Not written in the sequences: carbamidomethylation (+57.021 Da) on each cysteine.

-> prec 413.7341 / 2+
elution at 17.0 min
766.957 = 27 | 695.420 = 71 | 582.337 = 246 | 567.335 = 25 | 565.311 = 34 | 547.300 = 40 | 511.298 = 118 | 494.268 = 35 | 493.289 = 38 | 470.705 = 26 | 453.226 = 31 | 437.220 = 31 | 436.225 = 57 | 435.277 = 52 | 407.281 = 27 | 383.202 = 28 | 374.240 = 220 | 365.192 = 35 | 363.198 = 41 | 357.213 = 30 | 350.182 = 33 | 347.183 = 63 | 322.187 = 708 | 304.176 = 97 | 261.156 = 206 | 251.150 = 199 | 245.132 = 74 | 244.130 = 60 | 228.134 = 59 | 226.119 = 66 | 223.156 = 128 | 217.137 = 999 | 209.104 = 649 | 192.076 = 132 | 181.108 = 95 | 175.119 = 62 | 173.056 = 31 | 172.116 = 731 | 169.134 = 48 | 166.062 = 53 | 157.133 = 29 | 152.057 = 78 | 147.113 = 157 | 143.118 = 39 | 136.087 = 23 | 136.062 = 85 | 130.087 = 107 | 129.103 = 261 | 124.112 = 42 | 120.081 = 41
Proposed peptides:
- MIAHLNK | 99%
Mods: none; Calculated monoisotopic mass: 825.4531 Da; Precursor error: +0.7 ppm; Matched intensity: 52%; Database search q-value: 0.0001; Measured neutral mass: 825.454 Da; Order taken from the database: none
Annotation: y1-H2O 129.103 | y1-NH3 130.087 | y1 147.113 | a2 217.137 | y2-NH3 244.130 | b2 245.132 | y2 261.156 | internal IAH 322.187 | y3-NH3 357.213 | internal HLN 365.192 | y3 374.240 | b4 453.226 | y4-H2O 493.289 | y4-NH3 494.268 | y4 511.298 | y5-NH3 565.311 | y5 582.337 | y6 695.420

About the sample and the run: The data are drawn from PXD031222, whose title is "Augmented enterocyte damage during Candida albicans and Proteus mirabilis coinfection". Species listed for the study: Candida albicans and Proteus mirabilis HI4320. Sample conditions: strain: HI4320; medium: KBM cell culture medium; treatment: none (unconditioned medium); time: 5 h. Protease used: trypsin. Instrument used: Q Exactive HF.